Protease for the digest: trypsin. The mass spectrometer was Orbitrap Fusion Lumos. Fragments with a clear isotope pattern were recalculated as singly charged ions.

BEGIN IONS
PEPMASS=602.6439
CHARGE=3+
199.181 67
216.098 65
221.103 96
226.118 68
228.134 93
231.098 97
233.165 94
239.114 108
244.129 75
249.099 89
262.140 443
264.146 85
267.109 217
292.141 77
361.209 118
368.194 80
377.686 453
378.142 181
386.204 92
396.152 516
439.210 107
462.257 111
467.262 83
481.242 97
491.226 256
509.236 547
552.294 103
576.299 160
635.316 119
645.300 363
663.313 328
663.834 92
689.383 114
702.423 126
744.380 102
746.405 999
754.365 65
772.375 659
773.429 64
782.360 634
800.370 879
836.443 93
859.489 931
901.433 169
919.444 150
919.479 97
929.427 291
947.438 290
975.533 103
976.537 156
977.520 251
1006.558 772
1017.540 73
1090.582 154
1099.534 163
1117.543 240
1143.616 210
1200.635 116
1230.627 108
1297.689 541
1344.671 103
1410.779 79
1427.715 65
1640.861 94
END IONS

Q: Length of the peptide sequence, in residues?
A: The peptide is 16 residues long.

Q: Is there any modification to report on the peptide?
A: Yes, report formylation on the N-terminus.

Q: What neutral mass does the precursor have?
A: The neutral mass is 1804.910 Da, from (m/z − 1.00728) × 3.

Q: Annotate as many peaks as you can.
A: {"216.098": "int. NT", "228.134": "int. LN", "231.098": "int. TE", "239.114": "a2", "244.129": "y2-H2O", "249.099": "b2-H2O", "262.140": "y2", "267.109": "b2", "292.141": "int. PGH", "361.209": "y3", "378.142": "b3-H2O", "386.204": "int. GLNT", "396.152": "b3", "439.210": "int. PGHF", "462.257": "y4", "481.242": "a4", "491.226": "b4-H2O", "509.236": "b4", "552.294": "int. PGHFI", "576.299": "y5", "635.316": "a6", "645.300": "b6-H2O", "663.313": "b6", "663.834": "b12-H2O 2+", "689.383": "y6", "746.405": "y7", "772.375": "a7", "782.360": "b7-H2O", "800.370": "b7", "859.489": "y8", "919.444": "a8", "929.427": "b8-H2O", "947.438": "b8", "1006.558": "y9", "1099.534": "b10-H2O", "1117.543": "b10", "1143.616": "y10", "1200.635": "y11", "1230.627": "b11", "1297.689": "y12", "1344.671": "b12", "1410.779": "y13", "1427.715": "b13-H2O", "1640.861": "y15"}

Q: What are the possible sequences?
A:
#1 [+27.9949]-HTELPGHFIGLNTVDK (probable)